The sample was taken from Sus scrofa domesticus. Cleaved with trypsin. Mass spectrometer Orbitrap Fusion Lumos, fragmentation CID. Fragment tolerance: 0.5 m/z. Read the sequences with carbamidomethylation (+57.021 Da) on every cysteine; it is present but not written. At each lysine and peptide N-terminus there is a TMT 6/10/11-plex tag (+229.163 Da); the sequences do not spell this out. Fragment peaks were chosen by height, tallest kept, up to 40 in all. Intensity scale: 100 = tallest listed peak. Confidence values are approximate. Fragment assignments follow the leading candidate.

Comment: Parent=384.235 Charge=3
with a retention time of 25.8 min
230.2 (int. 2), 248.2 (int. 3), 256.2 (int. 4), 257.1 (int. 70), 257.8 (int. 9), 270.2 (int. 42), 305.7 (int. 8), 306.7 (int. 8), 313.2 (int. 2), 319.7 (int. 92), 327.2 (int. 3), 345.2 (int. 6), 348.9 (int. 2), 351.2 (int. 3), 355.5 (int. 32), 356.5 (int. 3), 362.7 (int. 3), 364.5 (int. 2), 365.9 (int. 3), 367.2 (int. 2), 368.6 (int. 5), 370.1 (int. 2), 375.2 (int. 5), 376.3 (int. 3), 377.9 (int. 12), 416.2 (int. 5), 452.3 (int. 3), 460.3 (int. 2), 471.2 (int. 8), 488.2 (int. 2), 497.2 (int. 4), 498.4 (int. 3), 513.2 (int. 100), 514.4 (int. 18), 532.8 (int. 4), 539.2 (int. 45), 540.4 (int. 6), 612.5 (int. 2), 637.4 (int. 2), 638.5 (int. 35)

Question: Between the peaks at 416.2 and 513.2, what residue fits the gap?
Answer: The step is 97.0; proline (P) has residue mass 97.1 and matches it.

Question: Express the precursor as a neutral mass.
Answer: 1149.683 Da; that is (m/z − 1.00728) times 3.

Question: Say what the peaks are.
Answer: {"345.2": "y3+ +LGR", "416.2": "y4+ +A", "513.2": "y5+ +P", "257.1": "y5++", "306.7": "y6++ +V", "375.2": "y7++ +H", "539.2": "b3+ +ATH", "270.2": "b3++", "319.7": "b4++ +V", "460.3": "b7++ +PAL", "327.2": "y3-H2O+", "514.4": "y5+ 13C", "540.4": "b3+ 13C"}

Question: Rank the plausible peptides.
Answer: ATHVPALGR
Confidence: secure, 99%

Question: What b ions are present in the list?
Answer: b3, b4 and b7.

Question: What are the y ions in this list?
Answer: y3, y4, y5, y6 and y7.